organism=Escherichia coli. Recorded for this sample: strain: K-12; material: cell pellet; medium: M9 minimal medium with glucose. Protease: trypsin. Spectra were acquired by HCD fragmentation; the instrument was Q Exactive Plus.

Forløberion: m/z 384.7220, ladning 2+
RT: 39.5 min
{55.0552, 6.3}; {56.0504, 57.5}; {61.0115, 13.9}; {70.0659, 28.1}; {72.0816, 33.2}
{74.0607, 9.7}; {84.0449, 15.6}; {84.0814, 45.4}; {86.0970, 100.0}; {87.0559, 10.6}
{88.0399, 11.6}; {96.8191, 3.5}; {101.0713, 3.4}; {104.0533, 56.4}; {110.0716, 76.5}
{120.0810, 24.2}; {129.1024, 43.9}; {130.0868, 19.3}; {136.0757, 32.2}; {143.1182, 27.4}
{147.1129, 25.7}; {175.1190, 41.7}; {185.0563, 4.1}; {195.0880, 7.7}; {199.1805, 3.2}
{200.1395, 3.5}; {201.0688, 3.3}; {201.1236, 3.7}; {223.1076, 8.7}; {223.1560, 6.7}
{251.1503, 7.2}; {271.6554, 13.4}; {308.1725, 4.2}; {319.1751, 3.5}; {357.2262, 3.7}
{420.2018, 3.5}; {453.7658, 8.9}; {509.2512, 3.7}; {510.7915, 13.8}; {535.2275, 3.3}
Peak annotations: y1 +K = 147.11; b2 +HG = 195.09; b3 +I = 308.17; b5 +SN = 509.25; y1-H2O = 129.10; y1-NH3 = 130.09; K-NH3 immonium = 84.08; L/I immonium = 86.10; N immonium = 87.06; H immonium = 110.07
Call: HGISNLK
Confidence: 0.95
PTMs: none
Calculated mass: 767.4290 Da
Precursor mass error: +0.6 ppm
Source protein: Carbonic anhydrase 2 (can, P61517)
Position in protein: 207-213
Species: Escherichia coli
Measured neutral mass: 767.429 Da
Order not shown by the fragments: H1-G2, S4-N5